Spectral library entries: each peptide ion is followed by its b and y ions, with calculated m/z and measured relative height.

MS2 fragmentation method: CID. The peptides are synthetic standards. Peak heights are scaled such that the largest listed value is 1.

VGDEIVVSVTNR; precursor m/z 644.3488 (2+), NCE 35
272.124   0.080 <b(3)>; 289.162   0.060 <y(2)>; 338.193   0.040 <y(6)(2+)>; 390.210   0.320 <y(3)>; 401.167   0.100 <b(4)>; 444.269   0.040 <y(8)(2+)>; 489.278   0.290 <y(4)>; 508.790   0.020 <y(9)(2+)>
514.251   0.420 <b(5)>; 566.304   0.040 <y(10)(2+)>; 576.310   1.000 <y(5)>; 594.815   0.080 <y(11)(2+)>; 613.319   0.600 <b(6)>; 675.378   0.820 <y(6)>; 712.388   0.480 <b(7)>; 774.447   0.930 <y(7)>
799.420   0.100 <b(8)>; 887.531   0.180 <y(8)>; 898.488   0.070 <b(9)>; 999.536   0.050 <b(10)>; 1016.573   0.040 <y(9)>; 1113.579   0.010 <b(11)>; 1131.600   0.010 <y(10)>; 1188.622   0.010 <y(11)>

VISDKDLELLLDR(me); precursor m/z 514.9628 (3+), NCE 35
189.135   0.030 <y(1)>; 213.160   0.120 <b(2)>; 265.668   0.050 <y(4)(2+)>; 304.162   0.130 <y(2)>; 322.211   0.090 <y(5)(2+)>; 386.732   0.020 <y(6)(2+)>; 415.219   0.010 <b(4)>; 417.246   0.540 <y(3)>
443.274   0.010 <y(7)(2+)>; 450.737   0.060 <b(8)(2+)>; 500.787   0.020 <y(8)(2+)>; 507.279   0.170 <b(9)(2+)>; 530.330   0.220 <y(4)>; 543.314   0.010 <b(5)>; 563.821   0.290 <b(10)(2+)>; 564.835   0.250 <y(9)(2+)>
620.363   0.130 <b(11)(2+)>; 622.348   0.020 <y(10)(2+)>; 643.414   0.090 <y(5)>; 658.341   0.010 <b(6)>; 665.864   1.000 <y(11)(2+)>; 722.406   0.040 <y(12)(2+)>; 771.425   0.020 <b(7)>; 772.456   0.010 <y(6)>
900.467   0.120 <b(8)>; 1013.551   0.130 <b(9)>; 1126.635   0.020 <b(10)>

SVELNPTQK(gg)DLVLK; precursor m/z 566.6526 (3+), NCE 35
187.108   0.040 <b(2)>; 316.150   0.010 <b(3)>; 472.349   0.020 <y(4)>; 479.290   0.010 <y(7)(2+)>; 529.814   0.010 <y(8)(2+)>; 543.277   0.010 <b(5)>; 578.340   0.070 <y(9)(2+)>; 635.362   0.030 <y(10)(2+)>
691.904   0.110 <y(11)(2+)>; 756.425   1.000 <y(12)(2+)>

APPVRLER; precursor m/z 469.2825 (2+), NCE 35
169.097   0.120 <b(2)>; 175.119   0.720 <y(1)>; 261.163   0.030 <b(5)(2+)>; 266.150   0.020 <b(3)>; 287.177   0.020 <y(4)(2+)>; 304.162   0.060 <y(2)>; 336.711   0.020 <y(5)(2+)>; 365.218   0.040 <b(4)>
382.227   0.120 <b(7)(2+)>; 385.238   0.370 <y(6)(2+)>; 417.246   0.220 <y(3)>; 433.764   0.700 <y(7)(2+)>; 521.319   0.150 <b(5)>; 573.347   0.040 <y(4)>; 634.404   0.120 <b(6)>; 672.415   0.100 <y(5)>
763.446   1.000 <b(7)>; 769.468   0.360 <y(6)>

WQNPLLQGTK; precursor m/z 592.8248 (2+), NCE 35
305.182   0.060 <y(3)>; 315.145   0.340 <b(2)>; 429.188   0.140 <b(3)>; 433.241   0.070 <y(4)>; 435.756   0.010 <y(8)(2+)>; 499.785   0.030 <y(9)(2+)>; 546.325   0.040 <y(5)>; 639.325   0.010 <b(5)>
659.409   0.010 <y(6)>; 752.409   0.050 <b(6)>; 756.461   0.490 <y(7)>; 870.504   1.000 <y(8)>; 880.468   0.040 <b(7)>; 998.563   0.040 <y(9)>; 1038.537   0.010 <b(9)>

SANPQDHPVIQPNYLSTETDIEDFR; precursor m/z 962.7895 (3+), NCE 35
322.187   0.160 <y(2)>; 375.662   0.050 <b(7)(2+)>; 437.214   0.070 <y(3)>; 473.723   0.010 <b(9)(2+)>; 498.231   0.010 <b(5)>; 530.265   0.020 <b(10)(2+)>; 563.257   0.010 <y(9)(2+)>; 566.257   0.210 <y(4)>
594.294   0.160 <b(11)(2+)>; 606.773   0.020 <y(10)(2+)>; 613.258   0.030 <b(6)>; 642.820   0.020 <b(12)(2+)>; 663.315   0.030 <y(11)(2+)>; 679.341   0.150 <y(5)>; 699.842   0.060 <b(13)(2+)>; 744.846   0.040 <y(12)(2+)>
750.317   0.080 <b(7)>; 781.373   0.670 <b(14)(2+)>; 794.368   0.250 <y(6)>; 801.868   0.020 <y(13)(2+)>; 837.915   0.900 <b(15)(2+)>; 850.394   1.000 <y(14)(2+)>; 881.431   0.310 <b(16)(2+)>; 895.416   0.680 <y(7)>
914.423   0.300 <y(15)(2+)>; 931.955   0.120 <b(17)(2+)>; 946.438   0.160 <b(9)>; 996.477   0.270 <b(18)(2+)>; 1020.500   0.010 <y(17)(2+)>; 1024.458   0.360 <y(8)>; 1047.000   0.190 <b(19)(2+)>; 1059.522   0.360 <b(10)>
1069.026   0.020 <y(18)(2+)>; 1104.514   0.130 <b(20)(2+)>; 1125.506   0.380 <y(9)>; 1137.556   0.090 <y(19)(2+)>; 1161.056   0.110 <b(21)(2+)>; 1187.580   0.940 <b(11)>; 1195.069   0.050 <y(20)(2+)>; 1212.538   0.960 <y(10)>
1225.577   0.150 <b(22)(2+)>; 1259.098   0.030 <y(21)(2+)>; 1283.091   0.140 <b(23)(2+)>; 1284.633   0.010 <b(12)>; 1307.625   0.250 <y(22)(2+)>; 1325.622   0.350 <y(11)>; 1356.625   0.090 <b(24)(2+)>; 1398.676   0.030 <b(13)>
1400.165   0.030 <y(24)(2+)>; 1488.685   0.060 <y(12)>; 1561.739   0.030 <b(14)>; 1602.728   0.020 <y(13)>; 1674.823   0.030 <b(15)>; 1699.781   0.110 <y(14)>